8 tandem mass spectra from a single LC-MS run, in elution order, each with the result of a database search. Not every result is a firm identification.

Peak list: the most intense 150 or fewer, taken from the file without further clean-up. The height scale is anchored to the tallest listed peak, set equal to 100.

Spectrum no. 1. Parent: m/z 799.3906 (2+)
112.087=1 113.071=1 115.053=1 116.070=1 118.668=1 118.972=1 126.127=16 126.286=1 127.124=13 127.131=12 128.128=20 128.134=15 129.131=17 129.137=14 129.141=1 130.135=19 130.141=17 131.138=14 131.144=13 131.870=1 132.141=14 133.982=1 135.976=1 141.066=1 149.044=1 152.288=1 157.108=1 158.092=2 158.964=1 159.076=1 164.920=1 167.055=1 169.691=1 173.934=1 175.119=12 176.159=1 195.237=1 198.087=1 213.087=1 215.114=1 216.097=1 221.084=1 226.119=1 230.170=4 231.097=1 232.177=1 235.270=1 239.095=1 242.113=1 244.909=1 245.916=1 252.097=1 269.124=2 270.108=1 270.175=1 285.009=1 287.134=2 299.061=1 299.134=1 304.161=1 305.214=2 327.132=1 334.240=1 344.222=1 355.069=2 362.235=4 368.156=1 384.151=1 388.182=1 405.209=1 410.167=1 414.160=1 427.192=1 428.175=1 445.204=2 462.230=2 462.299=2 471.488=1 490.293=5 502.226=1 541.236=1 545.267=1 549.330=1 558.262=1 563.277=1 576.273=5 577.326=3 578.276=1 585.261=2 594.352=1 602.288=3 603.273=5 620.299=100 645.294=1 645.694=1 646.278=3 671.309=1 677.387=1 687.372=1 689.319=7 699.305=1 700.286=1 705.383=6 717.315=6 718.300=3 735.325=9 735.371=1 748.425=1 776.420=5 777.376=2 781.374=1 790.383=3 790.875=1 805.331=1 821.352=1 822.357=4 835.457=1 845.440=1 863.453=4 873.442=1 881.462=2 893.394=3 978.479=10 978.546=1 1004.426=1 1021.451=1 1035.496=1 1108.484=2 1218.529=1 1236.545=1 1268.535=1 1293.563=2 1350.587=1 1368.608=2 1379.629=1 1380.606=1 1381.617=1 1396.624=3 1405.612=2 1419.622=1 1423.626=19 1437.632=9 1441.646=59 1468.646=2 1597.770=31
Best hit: [+304.2071]-GQSQASN[+0.9840]GTGTER
Confidence in the match: very high
Also possible: nothing close
What each peak is:
imm. R-NH3: 112.09
reporter: 126.13
reporter: 127.12
reporter: 127.13
reporter: 128.13
reporter: 128.13
reporter: 129.13
reporter: 129.14
reporter: 129.14
reporter: 130.14
reporter: 130.14
reporter: 131.14
reporter: 131.14
reporter: 132.14
internal AS-H2O: 141.07
y1-H2O: 157.11
y1-NH3: 158.09
internal AS: 159.08
y1: 175.12
internal QS-H2O: 198.09
internal TE-H2O: 213.09
internal QS: 216.10
internal TE: 231.10
y2-NH3: 287.13
y2: 304.16
tag ion: 305.21
a1: 334.24
b1: 362.24
y3-NH3: 388.18
y3: 405.21
y4-NH3: 445.20
y4: 462.23
a2: 462.30
b2: 490.29
y10-H2O 2+: 502.23
y5-H2O: 545.27
a3: 549.33
y5: 563.28
b3: 577.33
y6-H2O: 602.29
y6-NH3: 603.27
y6: 620.30
a4: 677.39
b4-H2O: 687.37
b4: 705.38
y7-H2O: 717.32
y7-NH3: 718.30
y7: 735.33
a5: 748.43
b5: 776.42
precursor-H2O 2+: 790.38
y8-NH3: 805.33
y8: 822.36
a6: 835.46
b6-H2O: 845.44
b6: 863.45
y9: 893.39
b7: 978.48
y10-NH3: 1004.43
y10: 1021.45
b8: 1035.50
y11: 1108.48
y12-H2O: 1218.53
y12: 1236.55
precursor: 1597.77

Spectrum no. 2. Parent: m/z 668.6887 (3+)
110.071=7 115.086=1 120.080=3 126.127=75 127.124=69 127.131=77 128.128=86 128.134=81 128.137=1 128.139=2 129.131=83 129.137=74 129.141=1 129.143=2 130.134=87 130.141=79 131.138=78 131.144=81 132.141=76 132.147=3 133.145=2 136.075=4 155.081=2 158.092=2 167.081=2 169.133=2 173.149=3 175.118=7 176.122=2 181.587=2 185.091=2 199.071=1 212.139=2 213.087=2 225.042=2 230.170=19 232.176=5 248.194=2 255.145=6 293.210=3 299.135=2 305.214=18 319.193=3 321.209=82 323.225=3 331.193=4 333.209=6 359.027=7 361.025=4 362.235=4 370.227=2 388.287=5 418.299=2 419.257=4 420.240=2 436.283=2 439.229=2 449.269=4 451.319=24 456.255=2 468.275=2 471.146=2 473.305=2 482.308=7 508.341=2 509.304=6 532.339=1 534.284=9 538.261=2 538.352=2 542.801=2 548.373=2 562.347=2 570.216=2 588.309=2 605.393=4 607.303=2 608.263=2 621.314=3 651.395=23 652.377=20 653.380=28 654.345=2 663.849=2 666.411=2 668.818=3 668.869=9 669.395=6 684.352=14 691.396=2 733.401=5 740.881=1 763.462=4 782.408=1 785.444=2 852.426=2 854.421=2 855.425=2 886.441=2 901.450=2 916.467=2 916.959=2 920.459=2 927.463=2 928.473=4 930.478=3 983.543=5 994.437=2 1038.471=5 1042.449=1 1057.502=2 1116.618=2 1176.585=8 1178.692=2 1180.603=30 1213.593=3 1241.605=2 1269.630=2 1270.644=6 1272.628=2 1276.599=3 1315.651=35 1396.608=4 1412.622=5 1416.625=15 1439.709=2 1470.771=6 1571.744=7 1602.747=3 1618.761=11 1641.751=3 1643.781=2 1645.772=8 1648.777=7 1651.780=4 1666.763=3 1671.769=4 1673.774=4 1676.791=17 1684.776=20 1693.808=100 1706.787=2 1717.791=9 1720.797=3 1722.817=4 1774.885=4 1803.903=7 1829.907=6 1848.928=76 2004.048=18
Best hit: unknown

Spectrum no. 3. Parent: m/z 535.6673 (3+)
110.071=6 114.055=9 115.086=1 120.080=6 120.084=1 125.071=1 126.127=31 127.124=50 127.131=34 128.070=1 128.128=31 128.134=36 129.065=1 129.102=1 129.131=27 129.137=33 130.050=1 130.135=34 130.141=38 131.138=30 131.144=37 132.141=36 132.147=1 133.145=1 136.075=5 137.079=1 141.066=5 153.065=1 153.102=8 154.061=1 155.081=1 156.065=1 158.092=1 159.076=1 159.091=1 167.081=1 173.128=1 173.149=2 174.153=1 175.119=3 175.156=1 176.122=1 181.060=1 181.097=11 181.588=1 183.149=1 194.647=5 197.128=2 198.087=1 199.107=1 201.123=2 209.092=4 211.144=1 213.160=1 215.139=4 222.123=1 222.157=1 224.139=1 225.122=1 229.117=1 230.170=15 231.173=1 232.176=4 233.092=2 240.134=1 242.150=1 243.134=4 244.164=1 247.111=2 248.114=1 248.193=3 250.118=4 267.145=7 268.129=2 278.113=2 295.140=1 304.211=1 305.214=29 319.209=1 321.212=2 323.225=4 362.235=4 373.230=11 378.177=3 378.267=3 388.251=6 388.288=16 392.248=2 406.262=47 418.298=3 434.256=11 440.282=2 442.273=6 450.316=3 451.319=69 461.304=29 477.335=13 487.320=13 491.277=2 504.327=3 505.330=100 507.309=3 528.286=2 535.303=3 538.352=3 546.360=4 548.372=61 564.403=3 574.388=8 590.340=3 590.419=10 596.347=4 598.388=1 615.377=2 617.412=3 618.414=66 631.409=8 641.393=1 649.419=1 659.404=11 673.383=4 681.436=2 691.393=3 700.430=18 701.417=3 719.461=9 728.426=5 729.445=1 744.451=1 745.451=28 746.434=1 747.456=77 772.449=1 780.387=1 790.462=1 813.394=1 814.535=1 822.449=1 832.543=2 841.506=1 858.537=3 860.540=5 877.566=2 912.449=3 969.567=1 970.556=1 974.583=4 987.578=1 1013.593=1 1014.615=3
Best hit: [+304.2071]-TVIEINT[-18.0106]PK[+304.2071]
Confidence in the match: high
Also possible: nothing close
What each peak is:
reporter: 126.13
reporter: 127.12
reporter: 127.13
reporter: 128.13
reporter: 128.13
reporter: 129.13
reporter: 129.14
reporter: 130.14
reporter: 130.14
reporter: 131.14
reporter: 131.14
reporter: 132.14
reporter: 132.15
reporter: 133.15
internal T[-18.0106]P-CO: 153.10
internal T[-18.0106]P: 181.10
internal NT[-18.0106]: 198.09
internal VI: 213.16
internal IE-CO: 215.14
internal IE-H2O: 225.12
internal IE: 243.13
internal NT[-18.0106]P: 295.14
tag ion: 305.21
y4 2+: 373.23
a1: 378.27
b1: 406.26
y1: 451.32
a2: 477.34
b2-H2O: 487.32
b2: 505.33
y2: 548.37
a3: 590.42
b3: 618.41
y3: 631.41
a4: 719.46
y4-NH3: 728.43
b4-H2O: 729.45
y4: 745.45
b4: 747.46
a5: 832.54
y5-NH3: 841.51
y5: 858.54
b5: 860.54
y6-H2O: 969.57
y6-NH3: 970.56
b6: 974.58
y6: 987.58

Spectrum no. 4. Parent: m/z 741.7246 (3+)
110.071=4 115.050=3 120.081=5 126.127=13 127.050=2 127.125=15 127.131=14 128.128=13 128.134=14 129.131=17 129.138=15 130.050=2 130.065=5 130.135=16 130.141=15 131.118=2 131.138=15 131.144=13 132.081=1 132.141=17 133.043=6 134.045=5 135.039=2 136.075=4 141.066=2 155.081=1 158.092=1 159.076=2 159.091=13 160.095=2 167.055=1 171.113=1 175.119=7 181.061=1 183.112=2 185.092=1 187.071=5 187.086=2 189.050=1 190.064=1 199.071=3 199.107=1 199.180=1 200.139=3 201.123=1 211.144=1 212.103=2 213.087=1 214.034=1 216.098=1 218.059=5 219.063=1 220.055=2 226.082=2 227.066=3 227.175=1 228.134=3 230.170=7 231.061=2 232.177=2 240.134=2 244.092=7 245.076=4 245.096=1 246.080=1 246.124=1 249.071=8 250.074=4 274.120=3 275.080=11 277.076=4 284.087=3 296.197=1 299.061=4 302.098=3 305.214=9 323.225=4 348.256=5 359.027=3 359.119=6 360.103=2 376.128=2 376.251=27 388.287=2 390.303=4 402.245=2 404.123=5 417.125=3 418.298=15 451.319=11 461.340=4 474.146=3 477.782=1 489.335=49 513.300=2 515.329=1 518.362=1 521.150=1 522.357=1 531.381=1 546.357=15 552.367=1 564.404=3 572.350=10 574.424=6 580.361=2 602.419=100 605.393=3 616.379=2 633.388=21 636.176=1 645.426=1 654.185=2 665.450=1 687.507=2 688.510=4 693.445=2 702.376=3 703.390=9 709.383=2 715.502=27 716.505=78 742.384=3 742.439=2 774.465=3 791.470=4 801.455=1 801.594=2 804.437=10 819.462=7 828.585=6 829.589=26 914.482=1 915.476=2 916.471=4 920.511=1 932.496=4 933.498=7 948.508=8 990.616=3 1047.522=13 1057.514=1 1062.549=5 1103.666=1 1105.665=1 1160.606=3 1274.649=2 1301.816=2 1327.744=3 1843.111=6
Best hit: [+304.2071]-LQSWENLDQTMGLNLR isolated at M+1
Confidence in the match: very high
Also possible: nothing close
What each peak is:
reporter: 126.13
reporter: 127.13
reporter: 127.13
reporter: 128.13
reporter: 128.13
reporter: 129.13
reporter: 129.14
reporter: 130.14
reporter: 130.14
reporter: 131.14
reporter: 131.14
reporter: 132.14
y1-NH3: 158.09
imm. W: 159.09
imm. W 13C: 160.10
y1: 175.12
tag ion: 305.21
a1: 390.30
y3: 402.25
b1: 418.30
y4: 515.33
a2: 518.36
b2: 546.36
y5: 572.35
a3: 605.39
b3: 633.39
y6: 703.39
a4: 791.47
b4-H2O: 801.46
y7: 804.44
b4: 819.46
y8-H2O: 914.48
y8-NH3: 915.48
y8-NH3 13C: 916.47
a5: 920.51
y8: 932.50
y8 13C: 933.50
b5: 948.51
y9: 1047.52
b6: 1062.55
y10: 1160.61
y11: 1274.65

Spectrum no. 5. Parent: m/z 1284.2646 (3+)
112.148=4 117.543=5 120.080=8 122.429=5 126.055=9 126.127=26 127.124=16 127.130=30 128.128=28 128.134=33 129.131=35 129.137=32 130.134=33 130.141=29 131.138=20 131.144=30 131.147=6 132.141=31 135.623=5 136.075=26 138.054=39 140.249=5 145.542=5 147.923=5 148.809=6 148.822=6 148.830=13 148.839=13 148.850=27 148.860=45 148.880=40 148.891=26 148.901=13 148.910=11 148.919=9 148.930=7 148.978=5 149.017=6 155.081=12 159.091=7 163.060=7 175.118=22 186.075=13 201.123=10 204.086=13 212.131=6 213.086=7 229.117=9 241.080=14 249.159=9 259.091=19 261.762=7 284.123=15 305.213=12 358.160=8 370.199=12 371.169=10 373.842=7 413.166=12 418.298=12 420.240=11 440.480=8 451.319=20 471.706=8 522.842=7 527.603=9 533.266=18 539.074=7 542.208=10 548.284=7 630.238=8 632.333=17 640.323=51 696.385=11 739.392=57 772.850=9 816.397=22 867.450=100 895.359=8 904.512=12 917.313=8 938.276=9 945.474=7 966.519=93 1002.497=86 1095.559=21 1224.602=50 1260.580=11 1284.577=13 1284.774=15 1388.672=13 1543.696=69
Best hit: [+304.2071]-DGYVQVEEYIADLYSEEPGEEEPAW[+15.9949]VQTER
Confidence in the match: very low
Also possible: [+304.2071]-DGYVQVEEYIADLYSEEPGEEEP[+15.9949]AWVQTER - very low
What each peak is, assuming the first:
reporter: 126.13
reporter: 127.12
reporter: 127.13
reporter: 128.13
reporter: 128.13
reporter: 129.13
reporter: 129.14
reporter: 130.13
reporter: 130.14
reporter: 131.14
reporter: 131.14
reporter: 131.15
reporter: 132.14
imm. Y: 136.08
internal PG: 155.08
imm. W: 159.09
y1: 175.12
internal VE-CO: 201.12
internal VE: 229.12
internal EE-H2O: 241.08
internal EE: 259.09
internal EPG: 284.12
tag ion: 305.21
internal VEE: 358.16
internal PAW[+15.9949]: 371.17
internal EEPG: 413.17
b1: 420.24
y4: 533.27
internal PGEEE: 542.21
y5: 632.33
b3: 640.32
b4: 739.39
y6-H2O: 816.40
b5: 867.45
b6: 966.52
y8: 1002.50
b7: 1095.56
b8: 1224.60
y10: 1260.58
y13: 1543.70

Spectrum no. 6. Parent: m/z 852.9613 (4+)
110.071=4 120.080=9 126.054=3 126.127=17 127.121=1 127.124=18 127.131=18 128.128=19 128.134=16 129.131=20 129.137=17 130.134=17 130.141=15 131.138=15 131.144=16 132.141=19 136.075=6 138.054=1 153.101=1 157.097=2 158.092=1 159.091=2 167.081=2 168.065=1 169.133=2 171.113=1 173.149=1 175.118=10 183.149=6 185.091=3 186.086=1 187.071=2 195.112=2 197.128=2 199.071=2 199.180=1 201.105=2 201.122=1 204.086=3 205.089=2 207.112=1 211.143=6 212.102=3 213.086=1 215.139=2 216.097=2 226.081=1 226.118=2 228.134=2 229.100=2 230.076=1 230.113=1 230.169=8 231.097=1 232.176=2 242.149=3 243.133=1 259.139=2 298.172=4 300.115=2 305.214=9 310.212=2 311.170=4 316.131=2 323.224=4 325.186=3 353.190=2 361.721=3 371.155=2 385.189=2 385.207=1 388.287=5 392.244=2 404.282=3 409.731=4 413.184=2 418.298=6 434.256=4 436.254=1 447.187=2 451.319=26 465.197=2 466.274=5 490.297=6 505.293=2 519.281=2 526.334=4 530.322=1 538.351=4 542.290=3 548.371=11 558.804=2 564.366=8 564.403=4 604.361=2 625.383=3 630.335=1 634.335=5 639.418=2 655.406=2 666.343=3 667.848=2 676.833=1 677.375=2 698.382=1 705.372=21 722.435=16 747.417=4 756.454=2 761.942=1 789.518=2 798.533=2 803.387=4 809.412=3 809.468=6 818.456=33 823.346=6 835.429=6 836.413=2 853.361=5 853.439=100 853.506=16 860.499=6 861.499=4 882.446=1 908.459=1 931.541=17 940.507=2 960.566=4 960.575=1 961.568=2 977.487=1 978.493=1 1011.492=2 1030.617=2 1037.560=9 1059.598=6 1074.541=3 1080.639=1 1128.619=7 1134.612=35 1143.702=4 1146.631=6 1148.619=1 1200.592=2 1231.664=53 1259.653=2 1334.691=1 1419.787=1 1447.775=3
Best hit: [+304.2071]-EAEALLQSMGLTTDSP[+15.9949]IVPPPMSPSSK[+304.2071] isolated at M+1
Confidence in the match: high
Also possible: nothing close
What each peak is:
reporter: 126.13
reporter: 127.12
reporter: 127.12
reporter: 127.13
reporter: 128.13
reporter: 128.13
reporter: 129.13
reporter: 129.14
reporter: 130.13
reporter: 130.14
reporter: 131.14
reporter: 131.14
reporter: 132.14
internal SP-CO: 157.10
internal SP-H2O: 167.08
internal VP-CO: 169.13
internal GL: 171.11
internal SP: 185.09
internal PP: 195.11
internal VP: 197.13
internal PM-CO: 201.11
internal LT: 215.14
internal QS: 216.10
internal PM: 229.10
internal LQ: 242.15
tag ion: 305.21
internal IVP: 310.21
internal PMS: 316.13
y4 2+: 361.72
internal AEAL: 385.21
internal PPMS: 413.18
b1: 434.26
y1: 451.32
b2: 505.29
y7 2+: 519.28
y2: 538.35
y8-H2O 2+: 558.80
y3: 625.38
b3: 634.34
a4: 677.38
b4: 705.37
y4: 722.44
y5: 809.47
b5: 818.46
b6: 931.54
y6: 940.51
y7: 1037.56
b7: 1059.60
b8-H2O: 1128.62
y8: 1134.61
b8: 1146.63
y9: 1231.66
b9-H2O: 1259.65
b10: 1334.69
a11: 1419.79
b11: 1447.78

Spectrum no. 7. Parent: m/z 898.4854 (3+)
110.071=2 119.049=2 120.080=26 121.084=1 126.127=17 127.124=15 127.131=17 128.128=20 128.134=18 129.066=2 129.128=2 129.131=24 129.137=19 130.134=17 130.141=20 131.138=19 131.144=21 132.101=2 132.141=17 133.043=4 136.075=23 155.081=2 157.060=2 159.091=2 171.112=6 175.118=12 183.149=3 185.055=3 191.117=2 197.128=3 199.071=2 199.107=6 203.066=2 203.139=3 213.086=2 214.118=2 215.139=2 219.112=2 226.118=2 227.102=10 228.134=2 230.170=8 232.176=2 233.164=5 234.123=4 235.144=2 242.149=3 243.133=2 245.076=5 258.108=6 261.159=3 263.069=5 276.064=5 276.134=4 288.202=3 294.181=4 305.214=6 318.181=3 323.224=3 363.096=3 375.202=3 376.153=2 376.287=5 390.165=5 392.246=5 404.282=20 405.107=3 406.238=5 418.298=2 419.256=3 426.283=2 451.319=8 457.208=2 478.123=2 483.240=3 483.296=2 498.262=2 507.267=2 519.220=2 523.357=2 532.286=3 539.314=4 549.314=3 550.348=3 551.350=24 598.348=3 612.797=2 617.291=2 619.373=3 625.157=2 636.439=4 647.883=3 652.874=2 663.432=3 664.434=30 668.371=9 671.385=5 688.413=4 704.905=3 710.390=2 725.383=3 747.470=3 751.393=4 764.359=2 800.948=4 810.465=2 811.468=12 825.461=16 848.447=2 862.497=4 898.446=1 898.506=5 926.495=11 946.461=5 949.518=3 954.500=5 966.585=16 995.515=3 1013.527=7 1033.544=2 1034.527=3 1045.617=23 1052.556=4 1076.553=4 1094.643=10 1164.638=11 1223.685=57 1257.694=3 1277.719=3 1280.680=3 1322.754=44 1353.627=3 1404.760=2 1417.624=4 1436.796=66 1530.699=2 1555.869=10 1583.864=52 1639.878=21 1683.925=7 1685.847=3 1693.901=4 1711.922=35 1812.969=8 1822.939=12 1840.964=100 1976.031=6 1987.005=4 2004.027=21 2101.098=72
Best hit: [+304.2071]-NK[+304.2071]DQEVNFQEYVAFLGAL
Confidence in the match: very high
Also possible: nothing close
What each peak is:
imm. F: 120.08
imm. F 13C: 121.08
reporter: 126.13
reporter: 127.12
reporter: 127.13
reporter: 128.13
reporter: 128.13
internal GA: 129.07
reporter: 129.13
reporter: 129.13
reporter: 129.14
reporter: 130.13
reporter: 130.14
reporter: 131.14
reporter: 131.14
reporter: 132.14
imm. Y: 136.08
internal VA: 171.11
internal AF-CO: 191.12
y2: 203.14
internal VN: 214.12
internal AF: 219.11
internal FL-CO: 233.16
y3-H2O: 242.15
internal QE: 258.11
internal FL: 261.16
internal FQ: 276.13
tag ion: 305.21
internal VAF: 318.18
b1: 419.26
b2 2+: 426.28
internal NFQE: 519.22
b4-NH3 2+: 539.31
b6-H2O 2+: 652.87
b7-NH3 2+: 710.39
b3: 966.59
b4: 1094.64
b5: 1223.69
b6: 1322.75
b7: 1436.80
a8: 1555.87
b8: 1583.86
a9: 1683.93
b9-H2O: 1693.90
b9: 1711.92
a10: 1812.97
b10-H2O: 1822.94
b10: 1840.96
a11: 1976.03
b11-NH3: 1987.01
b11: 2004.03

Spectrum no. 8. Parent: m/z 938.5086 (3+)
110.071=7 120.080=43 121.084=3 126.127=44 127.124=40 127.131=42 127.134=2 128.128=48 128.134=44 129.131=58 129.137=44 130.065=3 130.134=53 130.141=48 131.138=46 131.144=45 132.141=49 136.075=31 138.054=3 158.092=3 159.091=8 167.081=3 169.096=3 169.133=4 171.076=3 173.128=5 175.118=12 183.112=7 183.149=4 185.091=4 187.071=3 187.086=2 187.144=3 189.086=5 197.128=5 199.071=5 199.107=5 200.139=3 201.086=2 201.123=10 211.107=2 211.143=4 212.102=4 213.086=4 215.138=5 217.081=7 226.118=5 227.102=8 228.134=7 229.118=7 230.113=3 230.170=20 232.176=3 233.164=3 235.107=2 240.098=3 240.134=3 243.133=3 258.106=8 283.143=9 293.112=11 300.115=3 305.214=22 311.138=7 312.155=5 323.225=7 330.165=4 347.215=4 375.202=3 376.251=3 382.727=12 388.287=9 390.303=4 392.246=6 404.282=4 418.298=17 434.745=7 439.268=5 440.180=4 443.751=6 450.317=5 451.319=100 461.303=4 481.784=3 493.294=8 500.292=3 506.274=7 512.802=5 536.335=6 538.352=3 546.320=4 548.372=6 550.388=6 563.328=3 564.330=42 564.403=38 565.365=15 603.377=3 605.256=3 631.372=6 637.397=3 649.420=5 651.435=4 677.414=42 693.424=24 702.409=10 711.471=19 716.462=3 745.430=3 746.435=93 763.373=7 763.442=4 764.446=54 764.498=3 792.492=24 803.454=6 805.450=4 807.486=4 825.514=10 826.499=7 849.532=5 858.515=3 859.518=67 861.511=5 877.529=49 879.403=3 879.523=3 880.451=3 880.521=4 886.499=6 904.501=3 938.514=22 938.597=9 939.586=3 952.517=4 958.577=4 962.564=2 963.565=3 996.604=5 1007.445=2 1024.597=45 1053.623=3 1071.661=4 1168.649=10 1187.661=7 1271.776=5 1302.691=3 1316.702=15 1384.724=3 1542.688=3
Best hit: [+304.2071]-STAISLFYELSEN[+0.9840]DLNFIK[+304.2071]
Confidence in the match: low
Also possible: [+304.2071]-STAISLFYELSENDLN[+0.9840]FIK[+304.2071] - low
What each peak is, assuming the first:
imm. F: 120.08
imm. F 13C: 121.08
reporter: 126.13
reporter: 127.12
reporter: 127.13
reporter: 127.13
reporter: 128.13
reporter: 128.13
reporter: 129.13
reporter: 129.14
reporter: 130.13
reporter: 130.14
reporter: 131.14
reporter: 131.14
reporter: 132.14
imm. Y: 136.08
internal IS-CO: 173.13
internal IS-H2O: 183.11
internal SE-CO: 189.09
internal SE-H2O: 199.07
internal LN-CO: 200.14
internal IS: 201.12
internal EL-CO: 215.14
internal SE: 217.08
internal LN: 228.13
internal DL: 229.12
internal EL: 243.13
internal FY-CO: 283.14
internal YE: 293.11
tag ion: 305.21
internal FY: 311.14
internal ELS-H2O: 312.16
internal ELS: 330.17
internal LNF: 375.20
b1: 392.25
internal FYE: 440.18
y1: 451.32
b2: 493.29
a3: 536.34
b3-H2O: 546.32
b3: 564.33
y2: 564.40
a4: 649.42
b4: 677.41
y3: 711.47
b5-H2O: 746.44
b5: 764.45
y4: 825.51
a6: 849.53
b6-H2O: 859.52
b6: 877.53
a7: 996.60
b7: 1024.60
y6: 1053.62
y7: 1168.65
b8: 1187.66
b9: 1316.70
y9: 1384.72

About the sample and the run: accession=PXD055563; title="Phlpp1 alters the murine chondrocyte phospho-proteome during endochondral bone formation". Source organism: Mus musculus. The sample: material: chondrocytes; extract: total protein (unenriched); fraction: 09. The protease used was trypsin. The instrument was Orbitrap Fusion Lumos.